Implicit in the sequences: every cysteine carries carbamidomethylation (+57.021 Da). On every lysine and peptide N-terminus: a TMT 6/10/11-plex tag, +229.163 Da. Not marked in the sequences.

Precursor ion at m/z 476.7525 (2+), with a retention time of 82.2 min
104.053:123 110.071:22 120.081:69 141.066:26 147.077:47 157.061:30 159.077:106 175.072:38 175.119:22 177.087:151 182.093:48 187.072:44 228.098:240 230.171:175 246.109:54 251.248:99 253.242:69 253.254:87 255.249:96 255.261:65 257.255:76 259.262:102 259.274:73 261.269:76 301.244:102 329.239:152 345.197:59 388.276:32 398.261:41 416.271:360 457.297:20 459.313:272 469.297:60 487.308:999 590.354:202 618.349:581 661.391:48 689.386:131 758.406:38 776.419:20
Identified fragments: 177.09 = y2 +SA | 329.24 = b1 +V | 416.27 = b2 +S | 487.31 = b3 +A | 618.35 = b4 +M | 689.39 = b5 +A | 776.42 = b6 +S | 159.08 = y2-H2O | 246.11 = y3-H2O | 398.26 = b2-H2O | 469.30 = b3-H2O | 758.41 = b6-H2O | 301.24 = a1 | 388.28 = a2 | 459.31 = a3 | 590.35 = a4 | 661.39 = a5 | 147.08 = int SS-CO | 157.06 = int SS-H2O | 175.07 = int SS | 104.05 = immonium M | 230.17 = tag ion
Proposed peptide: VSAMASSA
Est. probability: 0.99
Calculated mass: 951.4898 Da | Precursor mass error: +0.7 ppm | Bonds covered: 6 of 7 | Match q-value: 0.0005 | Protein match: ZP domain-containing protein (MGAL_10B089244, A0A8B6GJD2) | Species: Mytilus galloprovincialis | Neutral mass: 951.490 Da

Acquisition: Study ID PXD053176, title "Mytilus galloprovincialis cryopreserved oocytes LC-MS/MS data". The sample was taken from Mytilus galloprovincialis. Protein digestion was performed with trypsin. Measurements were performed with LTQ Orbitrap Elite as the instrument.